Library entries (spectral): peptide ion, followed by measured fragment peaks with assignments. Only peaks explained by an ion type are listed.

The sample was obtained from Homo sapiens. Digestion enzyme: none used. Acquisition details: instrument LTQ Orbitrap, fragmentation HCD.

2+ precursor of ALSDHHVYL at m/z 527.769
* 110.071=5 "Imm-H"
* 132.102=10 "y1"
* 136.075=71 "Imm-Y"
* 157.133=100 "a2"
* 185.128=37 "b2"
* 235.143=5 "internal VY-CO"
* 237.134=4 "internal HV"
* 263.137=6 "internal VY"
* 272.159=4 "b3"
* 275.124=4 "internal HH"
* 295.164=76 "y2"
* 331.154=6 "b6++"
* 374.191=5 "internal HHV"
* 380.689=35 "b7++"
* 426.702=11 "y7-H2O++"
* 435.707=22 "y7++"
* 453.215=4 "b8-H2O++"
* 462.220=56 "b8++"
* 477.183=21 "internal SDHH"
* 489.219=5 "internal DHHV"
* 492.249=17 "y8++"
* 496.249=4 "a5"
* 518.763=12 "p-H2O++"
* 524.244=6 "b5"
* 531.292=9 "y4"
* 633.309=10 "a6"
* 643.294=5 "b6-H2O"
* 661.303=54 "b6"
* 668.349=14 "y5"
* 732.377=12 "a7"
* 742.361=9 "b7-H2O"
* 760.371=94 "b7"
* 783.375=9 "y6"
* 852.397=9 "y7-H2O"
* 870.407=80 "y7"
* 923.433=14 "b8"
* 983.489=4 "y8"
Estimated probability: 0.99